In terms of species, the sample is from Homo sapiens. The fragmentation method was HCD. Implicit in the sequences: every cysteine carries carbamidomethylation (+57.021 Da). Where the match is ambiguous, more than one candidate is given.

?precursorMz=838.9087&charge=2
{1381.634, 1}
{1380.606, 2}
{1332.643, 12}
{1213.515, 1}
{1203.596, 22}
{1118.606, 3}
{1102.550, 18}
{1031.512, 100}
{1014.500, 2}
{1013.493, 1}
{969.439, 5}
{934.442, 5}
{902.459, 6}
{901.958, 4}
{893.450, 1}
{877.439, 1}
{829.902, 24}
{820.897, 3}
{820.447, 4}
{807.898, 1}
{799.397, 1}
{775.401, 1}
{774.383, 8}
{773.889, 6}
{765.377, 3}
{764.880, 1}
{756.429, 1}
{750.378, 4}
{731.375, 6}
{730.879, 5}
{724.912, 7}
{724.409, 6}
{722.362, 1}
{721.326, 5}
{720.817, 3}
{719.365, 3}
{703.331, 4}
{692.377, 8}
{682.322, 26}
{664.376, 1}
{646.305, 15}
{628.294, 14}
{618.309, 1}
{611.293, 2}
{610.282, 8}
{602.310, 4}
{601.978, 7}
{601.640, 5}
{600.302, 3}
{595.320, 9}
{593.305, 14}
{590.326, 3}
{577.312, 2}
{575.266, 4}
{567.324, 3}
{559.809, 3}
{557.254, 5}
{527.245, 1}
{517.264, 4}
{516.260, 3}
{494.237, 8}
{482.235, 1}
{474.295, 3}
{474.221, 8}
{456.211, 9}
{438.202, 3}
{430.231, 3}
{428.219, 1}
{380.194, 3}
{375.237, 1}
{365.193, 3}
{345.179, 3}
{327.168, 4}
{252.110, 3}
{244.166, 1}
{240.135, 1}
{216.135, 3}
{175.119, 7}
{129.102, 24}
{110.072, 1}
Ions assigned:
y1: 175.119
SK internal: 216.135
b3-H2O: 327.168
b3: 345.179
y3: 375.237
KETA internal: 430.231
b4-H2O: 456.211
b4: 474.221
y10^2+: 516.260
b5-H2O: 557.254
b5: 575.266
y5: 590.326
y12-H2O^2+: 593.305
y12^2+: 602.310
a6: 618.309
b6-H2O: 628.294
b6: 646.305
y6: 719.365
y14-NH3^2+: 722.362
y14^2+: 730.879
y14^2+ M+1: 731.375
y15-H2O^2+: 765.377
y15^2+: 774.383
prec-H2O^2+: 829.902
y8: 877.439
y10-H2O: 1013.493
y10-NH3: 1014.500
y10: 1031.512
y11: 1102.550
y12: 1203.596
y13: 1332.643
Peptide: ESKETAPGGTESQSLR
Estimated confidence: 0.99
Molecular formula: C67H113N21O29
Monoisotopic mass: 1675.8013 Da
Error: +0.9 ppm
Intensity explained: 59%
Bond coverage: 11 of 15